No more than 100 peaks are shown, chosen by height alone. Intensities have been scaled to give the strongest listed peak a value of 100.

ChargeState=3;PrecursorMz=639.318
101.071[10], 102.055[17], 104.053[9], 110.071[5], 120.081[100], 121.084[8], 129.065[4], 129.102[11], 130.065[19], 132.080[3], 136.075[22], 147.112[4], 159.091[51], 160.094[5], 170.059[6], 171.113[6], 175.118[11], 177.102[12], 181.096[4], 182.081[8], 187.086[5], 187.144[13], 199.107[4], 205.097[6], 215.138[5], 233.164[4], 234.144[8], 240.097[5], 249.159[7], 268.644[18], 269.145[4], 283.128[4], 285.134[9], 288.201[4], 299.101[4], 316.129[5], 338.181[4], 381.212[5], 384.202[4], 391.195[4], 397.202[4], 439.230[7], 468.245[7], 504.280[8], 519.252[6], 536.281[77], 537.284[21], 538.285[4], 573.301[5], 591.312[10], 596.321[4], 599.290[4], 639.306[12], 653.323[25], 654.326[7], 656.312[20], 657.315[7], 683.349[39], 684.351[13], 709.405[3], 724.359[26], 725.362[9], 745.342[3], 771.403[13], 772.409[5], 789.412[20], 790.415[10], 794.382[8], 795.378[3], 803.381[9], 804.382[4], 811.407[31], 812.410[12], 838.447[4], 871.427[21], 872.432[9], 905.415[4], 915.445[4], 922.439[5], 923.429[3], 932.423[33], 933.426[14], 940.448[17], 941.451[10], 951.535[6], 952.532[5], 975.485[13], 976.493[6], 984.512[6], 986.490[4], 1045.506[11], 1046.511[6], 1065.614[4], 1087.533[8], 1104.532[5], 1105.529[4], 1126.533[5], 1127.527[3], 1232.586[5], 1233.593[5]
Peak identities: 147.112 y1 +K; 234.144 y2 +S; 381.212 y3 +F; 468.245 y4 +S; 653.323 y6 +GQ; 724.359 y7 +A; 871.427 y8 +F; 984.512 y9 +L; 285.134 b2 +HF; 384.202 b3 +V; 599.290 b5 +SQ; 656.312 b6 +G; 803.381 b7 +F; 932.423 b8 +E; 1045.506 b9 +L; 129.102 y1-H2O; 101.071 immonium Q; 102.055 immonium E; 110.071 immonium H; 120.081 immonium F; 121.084 immonium F 13C; 654.326 y6 13C; 657.315 b6 13C; 725.362 y7 13C; 804.382 b7 13C; 872.432 y8 13C; 933.426 b8 13C; 1046.511 b9 13C
Peptide: HFVSQGFELFAGQSFSK
Posterior probability: 0.99
Modified residues: none; Elemental formula: C90H126N22O25; Share of listed intensity explained: 37%; Bond coverage: 13 of 16; From protein: Aspartate aminotransferase (LOC116291719, A0A6P8HQA5); Residues: 243-259; Observed mass: 1914.932 Da; Residues whose order the peaks leave open: H1-F2, S4-Q5, G12-Q13
Probable co-eluting peptide: KFDISPTWEQFPTYR [z=3] - 175.118 y1; 338.181 y2; 391.195 b3; 439.230 y3; 504.280 b4; 536.281 y4; 591.312 b5; 683.349 y5; 789.412 b7; 811.407 y6; 940.448 y7; 975.485 b8; 1104.532 b9; 1126.533 y8; 1232.586 b10

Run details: The biological material was derived from Actinia fragacea. The digest was prepared with trypsin. Analysis was carried out on Q Exactive HF.